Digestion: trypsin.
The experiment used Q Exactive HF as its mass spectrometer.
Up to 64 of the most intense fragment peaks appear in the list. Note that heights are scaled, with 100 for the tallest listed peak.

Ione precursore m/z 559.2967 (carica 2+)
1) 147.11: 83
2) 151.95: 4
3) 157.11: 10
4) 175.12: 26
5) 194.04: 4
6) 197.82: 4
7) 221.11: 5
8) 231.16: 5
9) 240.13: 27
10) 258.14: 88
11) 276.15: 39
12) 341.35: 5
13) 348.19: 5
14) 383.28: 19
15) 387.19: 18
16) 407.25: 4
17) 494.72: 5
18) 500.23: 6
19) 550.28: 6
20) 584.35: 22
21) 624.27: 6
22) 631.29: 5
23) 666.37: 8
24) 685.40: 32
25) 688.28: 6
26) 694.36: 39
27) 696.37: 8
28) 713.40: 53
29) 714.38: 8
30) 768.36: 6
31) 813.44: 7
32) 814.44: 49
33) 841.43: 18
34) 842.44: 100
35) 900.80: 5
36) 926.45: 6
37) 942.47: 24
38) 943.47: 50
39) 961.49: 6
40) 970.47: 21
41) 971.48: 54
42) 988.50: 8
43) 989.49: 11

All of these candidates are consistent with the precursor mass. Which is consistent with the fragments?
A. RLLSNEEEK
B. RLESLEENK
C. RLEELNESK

Pick A, RLLSNEEEK. Match counts for b and y ions: 8 for A, 3 for B and 3 for C.

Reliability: confident
Interpreted peaks: 147.11 -> y1 | 276.15 -> y2 | 961.49 -> y8 | 383.28 -> b3 | 584.35 -> b5 | 713.40 -> b6 | 842.44 -> b7 | 971.48 -> b8 | 258.14 -> y2-H2O | 387.19 -> y3-H2O | 943.47 -> y8-H2O | 696.37 -> b6-NH3 | 685.40 -> a6 | 814.44 -> a7